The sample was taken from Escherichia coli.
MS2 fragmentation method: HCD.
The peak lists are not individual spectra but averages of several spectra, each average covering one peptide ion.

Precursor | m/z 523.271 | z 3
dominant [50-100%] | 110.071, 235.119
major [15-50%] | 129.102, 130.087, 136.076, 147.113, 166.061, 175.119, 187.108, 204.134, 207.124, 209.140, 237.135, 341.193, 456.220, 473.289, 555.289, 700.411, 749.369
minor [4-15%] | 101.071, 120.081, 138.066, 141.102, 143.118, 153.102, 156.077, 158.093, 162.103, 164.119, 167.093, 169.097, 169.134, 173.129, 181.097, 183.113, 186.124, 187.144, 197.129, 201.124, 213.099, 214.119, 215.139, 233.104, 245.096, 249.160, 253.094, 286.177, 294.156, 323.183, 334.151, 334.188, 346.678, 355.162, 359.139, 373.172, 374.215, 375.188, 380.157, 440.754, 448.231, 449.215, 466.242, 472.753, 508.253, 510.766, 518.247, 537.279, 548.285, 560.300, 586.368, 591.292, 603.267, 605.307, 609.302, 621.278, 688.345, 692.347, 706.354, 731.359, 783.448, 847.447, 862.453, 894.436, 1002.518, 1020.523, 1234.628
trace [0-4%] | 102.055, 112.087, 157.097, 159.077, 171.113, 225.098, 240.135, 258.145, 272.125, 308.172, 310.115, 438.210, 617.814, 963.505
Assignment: PHVN(+0.98)VGTIGHVDHGK
Conf.: 99%
PTMs: deamidation on N4; Formula: C68H106N22O21; Calculated monoisotopic mass: 1566.7903 Da; Intensity explained: 64%; Bonds covered: 13 of 14
Peak assignments: 110.071 -> Imm-H; 129.102 -> y1-18; 130.087 -> y1-17; 143.118 -> internal IG-28; 147.113 -> y1; 157.097 -> internal VG; 159.077 -> internal GT; 171.113 -> internal IG; 186.124 -> y2-18; 187.108 -> y2-17; 187.144 -> internal TI-28; 197.129 -> internal TI-18; 204.134 -> y2; 207.124 -> a2; 209.140 -> internal HV-28; 215.139 -> internal TI; 225.098 -> internal DH-28; 235.119 -> b2; 237.135 -> internal HV; 240.135 -> internal VGT-18; 253.094 -> internal DH; 258.145 -> internal VGT; 272.125 -> internal N(+0.98)VG; 294.156 -> internal GHV; 308.172 -> internal IGH; 310.115 -> internal DHG; 323.183 -> y3-18; 334.188 -> b3; 341.193 -> y3; 346.678 -> y6(2+); 373.172 -> internal N(+0.98)VGT; 375.188 -> y7(2+); 438.210 -> y4-18; 449.215 -> b4; 456.220 -> y4; 510.766 -> y10(2+); 537.279 -> y5-18; 548.285 -> b5; 555.289 -> y5; 560.300 -> y11(2+); 605.307 -> b6; 609.302 -> y12-17(2+); 617.814 -> y12(2+); 688.345 -> b7-18; 692.347 -> y6; 706.354 -> b7; 731.359 -> y7-18; 749.369 -> y7; 862.453 -> y8; 963.505 -> y9; 1002.518 -> y10-18; 1020.523 -> y10; 1234.628 -> y12